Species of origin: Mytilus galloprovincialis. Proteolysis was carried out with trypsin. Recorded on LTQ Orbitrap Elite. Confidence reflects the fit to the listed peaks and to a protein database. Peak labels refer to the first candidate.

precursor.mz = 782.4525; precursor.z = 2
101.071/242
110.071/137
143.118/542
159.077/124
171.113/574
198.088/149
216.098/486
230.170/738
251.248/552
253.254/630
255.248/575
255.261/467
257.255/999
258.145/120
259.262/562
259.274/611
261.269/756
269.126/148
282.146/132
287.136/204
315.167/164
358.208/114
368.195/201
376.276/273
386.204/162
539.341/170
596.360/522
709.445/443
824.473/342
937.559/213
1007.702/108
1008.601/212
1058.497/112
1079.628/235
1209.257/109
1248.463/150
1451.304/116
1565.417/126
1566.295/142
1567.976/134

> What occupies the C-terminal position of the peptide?
K = lysine.

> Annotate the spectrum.
376.276 [y1], 539.341 [y2], 596.360 [y3], 709.445 [y4], 824.473 [y5], 937.559 [y6], 1008.601 [y7], 1079.628 [y8], 171.113 [b2], 258.145 [b3], 386.204 [b4], 368.195 [b4-18], 143.118 [a2], 358.208 [a4], 269.126 [ASQ-18 internal], 287.136 [ASQ internal], 315.167 [SQV internal], 101.071 [immonium Q], 230.170 [cleaved tag]

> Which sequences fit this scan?
  VASQVAALDIGYK(+229.16) (0.99)

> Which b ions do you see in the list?
b2, b3 and b4.

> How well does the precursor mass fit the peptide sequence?
m/z (calc) = 782.4508; error = +2.1 ppm.